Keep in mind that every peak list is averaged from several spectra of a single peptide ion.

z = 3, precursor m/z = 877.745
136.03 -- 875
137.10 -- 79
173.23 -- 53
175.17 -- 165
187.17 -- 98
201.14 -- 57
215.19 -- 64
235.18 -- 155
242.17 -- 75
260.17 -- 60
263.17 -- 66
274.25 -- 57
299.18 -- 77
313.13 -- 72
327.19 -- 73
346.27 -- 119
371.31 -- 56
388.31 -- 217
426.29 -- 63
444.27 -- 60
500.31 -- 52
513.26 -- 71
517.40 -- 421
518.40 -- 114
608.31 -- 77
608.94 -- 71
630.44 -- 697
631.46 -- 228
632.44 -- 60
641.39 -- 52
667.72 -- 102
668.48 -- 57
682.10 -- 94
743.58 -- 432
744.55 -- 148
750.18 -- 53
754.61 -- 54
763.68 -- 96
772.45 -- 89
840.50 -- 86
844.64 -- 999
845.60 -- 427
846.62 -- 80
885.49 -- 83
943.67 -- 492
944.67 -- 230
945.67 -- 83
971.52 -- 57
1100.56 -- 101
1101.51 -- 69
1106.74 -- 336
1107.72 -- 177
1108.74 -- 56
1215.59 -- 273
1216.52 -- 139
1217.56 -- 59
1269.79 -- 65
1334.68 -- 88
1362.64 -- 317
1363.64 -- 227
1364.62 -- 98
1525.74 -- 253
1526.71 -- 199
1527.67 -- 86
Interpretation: DGSALMQHMEDFYYVTLLENVR (prob. 99%)
Theoretical neutral mass: 2630.2145 Da
Intensity explained: 83%
Bond coverage: 17 of 21
Marked peaks:
136.03,Imm-Y
173.23,b2+
175.17,y1+
242.17,b3-H2O+
260.17,b3+
274.25,y2+
313.13,b4-H2O+
371.31,y3-NH3+
388.31,y3+
426.29,b5-H2O+
444.27,b5+
500.31,y4-NH3+
517.40,y4+
518.40,y4+ iso1
608.31,b11++
630.44,y5+
631.46,y5+ iso1
682.10,b12++
743.58,y6+
744.55,y6+ iso1
754.61,b13-H2O++
763.68,b13++
840.50,b8+
844.64,y7+
845.60,y7+ iso1
885.49,b15-H2O++
943.67,y8+
944.67,y8+ iso1
971.52,b9+
1100.56,b10+
1101.51,b10+ iso1
1106.74,y9+
1107.72,y9+ iso1
1215.59,b11+
1216.52,b11+ iso1
1269.79,y10+
1334.68,a12+
1362.64,b12+
1363.64,b12+ iso1
1525.74,b13+
1526.71,b13+ iso1

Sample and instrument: The analysed material came from Zea mays. Fragmentation technique: HCD. The fragment scans are low resolution (about ±0.5 m/z).